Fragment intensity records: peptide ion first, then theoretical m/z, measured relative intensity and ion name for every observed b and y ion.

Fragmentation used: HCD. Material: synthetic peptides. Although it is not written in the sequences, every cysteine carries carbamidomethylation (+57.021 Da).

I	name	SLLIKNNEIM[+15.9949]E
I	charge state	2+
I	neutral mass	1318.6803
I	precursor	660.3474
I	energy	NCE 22
peak_mz,height,ion
148.060,56,y1
201.123,332,b2
295.096,999,y2
314.207,424,b3
408.180,169,y3
427.292,179,b4
456.761,43,b8(2+)
503.747,13,y8(2+)
513.303,90,b9(2+)
537.222,21,y4
560.289,303,y9(2+)
586.821,323,b10(2+)
616.831,12,y10(2+)
669.429,26,b6
765.308,57,y6
783.472,41,b7
893.403,308,y7
912.515,175,b8
1006.487,250,y8
1025.599,448,b9
1119.571,165,y9
1172.634,26,b10
//

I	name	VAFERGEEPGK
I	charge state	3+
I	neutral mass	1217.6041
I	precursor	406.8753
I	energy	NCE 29
peak_mz,height,ion
147.113,184,y1
171.113,164,b2
204.134,138,y2
301.187,682,y3
386.701,49,y7(2+)
430.230,30,y4
451.222,89,y8(2+)
524.757,824,y9(2+)
560.275,999,y10(2+)
616.294,24,y6
772.395,17,y7
901.437,33,y8
//

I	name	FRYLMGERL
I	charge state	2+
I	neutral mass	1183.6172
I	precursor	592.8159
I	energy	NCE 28
peak_mz,height,ion
132.102,226,y1
288.203,291,y2
304.177,225,b2
474.267,237,y4
519.282,156,y8(2+)
527.269,590,b8(2+)
580.324,124,b4
605.308,291,y5
711.365,270,b5
718.392,237,y6
768.386,192,b6
881.455,999,y7
897.429,547,b7
//

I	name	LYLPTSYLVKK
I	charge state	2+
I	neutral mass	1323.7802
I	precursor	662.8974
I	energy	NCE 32
peak_mz,height,ion
147.113,40,y1
275.208,61,y2
277.155,994,b2
374.276,44,y3
390.239,56,b3
419.755,9,y7(2+)
468.282,414,y8(2+)
487.360,32,y4
524.824,143,y9(2+)
650.424,34,y5
675.371,26,b6
737.456,94,y6
838.503,123,y7
935.556,999,y8
1048.640,203,y9
1211.703,28,y10
//

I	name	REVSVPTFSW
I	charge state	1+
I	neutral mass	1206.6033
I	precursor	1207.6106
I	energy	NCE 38
peak_mz,height,ion
205.097,475,y1
286.151,658,b2
292.129,758,y2
385.219,215,b3
439.198,185,y3
472.251,999,b4
571.320,459,b5
637.298,556,y5
668.373,48,b6
736.366,55,y6
769.420,99,b7
916.489,123,b8
1003.521,327,b9
//

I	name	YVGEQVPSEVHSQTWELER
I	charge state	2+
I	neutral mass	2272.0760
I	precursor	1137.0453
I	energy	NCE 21
peak_mz,height,ion
175.119,94,y1
417.246,65,y3
577.262,135,b5
676.330,657,b6
799.384,100,y13(2+)
833.415,78,y6
848.918,94,y14(2+)
912.947,102,y15(2+)
989.457,91,b9
1005.979,321,y17(2+)
1048.506,159,y8
1088.526,164,b10
1185.565,131,y9
1225.585,109,b11
1284.633,144,y10
1541.723,40,b14
1597.760,999,y13
1696.829,109,y14
1856.845,58,b16
//

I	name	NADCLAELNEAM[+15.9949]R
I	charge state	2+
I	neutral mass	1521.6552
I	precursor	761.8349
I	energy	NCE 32
peak_mz,height,ion
175.119,185,y1
186.087,717,b2
301.114,298,b3
322.154,71,y2
393.191,176,y3
461.145,227,b4
522.234,128,y4
574.229,129,b5
636.277,446,y5
645.266,93,b6
749.361,499,y6
774.309,44,b7
878.404,621,y7
887.393,32,b8
949.441,999,y8
1062.525,290,y9
1222.555,172,y10
1337.582,149,y11
//

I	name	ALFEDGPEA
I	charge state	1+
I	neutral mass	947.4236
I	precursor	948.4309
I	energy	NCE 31
peak_mz,height,ion
185.128,269,b2
316.150,999,y3
332.197,263,b3
373.172,379,y4
461.239,97,b4
488.199,176,y5
576.266,68,b5
617.241,66,y6
633.288,82,b6
764.310,67,y7
//

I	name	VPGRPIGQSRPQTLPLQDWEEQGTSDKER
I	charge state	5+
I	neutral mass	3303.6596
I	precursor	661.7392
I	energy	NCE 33
peak_mz,height,ion
175.119,194,y1
197.128,38,b2
216.632,31,y3(2+)
304.162,103,y2
317.661,28,y5(2+)
339.208,173,b7(2+)
368.185,76,y6(2+)
396.696,155,y7(2+)
410.251,24,b4
425.242,17,b12(3+)
432.257,348,y3
458.925,64,b13(3+)
460.725,146,y8(2+)
496.620,77,b14(3+)
525.247,201,y9(2+)
547.283,100,y4
589.768,218,y10(2+)
606.615,111,y15(3+)
634.315,300,y5
644.310,17,y16(3+)
682.807,299,y11(2+)
687.884,273,b13(2+)
735.363,205,y6
740.321,306,y12(2+)
744.426,691,b14(2+)
792.385,999,y7
804.350,216,y13(2+)
849.494,265,b16(2+)
860.892,94,y14(2+)
909.419,168,y15(2+)
920.443,356,y8
965.813,29,y25(3+)
971.037,146,b18(2+)
1049.486,423,y9
1178.528,206,y10
1364.608,39,y11
1479.635,35,y12
//

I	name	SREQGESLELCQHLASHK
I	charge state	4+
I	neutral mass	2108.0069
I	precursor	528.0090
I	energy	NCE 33
peak_mz,height,ion
147.113,272,y1
244.140,85,b2
279.635,59,b5(2+)
284.172,160,y2
344.156,26,b6(2+)
346.696,29,y6(2+)
371.204,175,y3
373.183,113,b3
387.672,65,b7(2+)
442.241,235,y4
445.899,26,y11(3+)
490.740,388,y8(2+)
501.242,285,b4
547.282,755,y9(2+)
555.325,141,y5
558.263,476,b5
611.803,999,y10(2+)
668.346,270,y11(2+)
687.306,506,b6
692.384,233,y6
711.862,421,y12(2+)
774.338,424,b7
820.442,86,y7
887.422,97,b8
980.473,147,y8
1093.557,56,y9
//

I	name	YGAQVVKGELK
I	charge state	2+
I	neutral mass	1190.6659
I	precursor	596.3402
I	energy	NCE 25
peak_mz,height,ion
147.113,386,y1
221.092,371,b2
260.197,999,y2
292.129,242,b3
386.750,9,y7(2+)
389.239,18,y3
420.188,311,b4
446.261,291,y4
450.779,279,y8(2+)
466.745,29,b9(2+)
486.298,656,y9(2+)
514.809,795,y10(2+)
519.256,294,b5
523.287,26,b10(2+)
574.356,307,y5
618.325,180,b6
673.424,577,y6
746.420,38,b7
772.493,393,y7
803.441,22,b8
900.551,160,y8
932.484,470,b9
971.588,65,y9
1028.610,68,y10
1045.568,199,b10
//

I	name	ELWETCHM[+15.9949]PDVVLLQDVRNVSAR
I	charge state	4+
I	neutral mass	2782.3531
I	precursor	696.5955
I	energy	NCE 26
peak_mz,height,ion
175.119,52,y1
243.134,171,b2
401.238,232,y7(2+)
522.781,120,y9(2+)
560.985,99,y15(3+)
579.323,303,y10(2+)
635.865,667,y11(2+)
655.683,147,y17(3+)
685.399,673,y12(2+)
709.026,225,y18(3+)
734.933,332,y13(2+)
742.709,798,y19(3+)
785.723,617,y20(3+)
792.447,76,y14(2+)
840.973,479,y15(2+)
847.749,999,y21(3+)
885.444,88,y22(3+)
914.491,178,y16(2+)
//

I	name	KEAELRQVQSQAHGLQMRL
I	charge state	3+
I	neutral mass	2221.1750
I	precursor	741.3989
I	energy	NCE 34
peak_mz,height,ion
132.102,137,y1
258.145,99,b2
288.203,38,y2
329.182,60,b3
419.243,95,y3
427.737,503,y7(2+)
428.238,259,b7(2+)
458.225,38,b4
463.255,98,y8(2+)
477.772,72,b8(2+)
541.801,144,b9(2+)
547.302,158,y4
570.801,67,y10(2+)
571.309,84,b5
585.317,107,b10(2+)
649.347,123,b11(2+)
660.386,161,y5
684.865,116,b12(2+)
717.408,999,y6
727.410,86,b6
753.395,123,b13(2+)
781.905,100,b14(2+)
826.444,153,y14(2+)
838.447,101,b15(2+)
854.466,527,y7
855.468,237,b7
882.986,240,y15(2+)
902.477,51,b16(2+)
925.504,374,y8
947.507,90,y16(2+)
954.537,112,b8
983.026,479,y17(2+)
1047.547,497,y18(2+)
1053.562,138,y9
1140.594,160,y10
1268.653,69,y11
1297.686,58,b11
1368.723,93,b12
//

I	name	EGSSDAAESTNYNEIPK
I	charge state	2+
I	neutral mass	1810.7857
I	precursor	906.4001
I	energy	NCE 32
peak_mz,height,ion
147.113,142,y1
187.071,101,b2
244.166,999,y2
274.103,134,b3
357.250,145,y3
361.135,44,b4
476.162,67,b5
486.292,56,y4
547.199,53,b6
600.335,118,y5
618.237,55,b7
747.279,47,b8
763.398,71,y6
834.311,31,b9
877.441,83,y7
935.359,18,b10
978.489,116,y8
1065.521,394,y9
1194.564,322,y10
1265.601,311,y11
1336.638,134,y12
1451.665,84,y13
1538.697,25,y14
//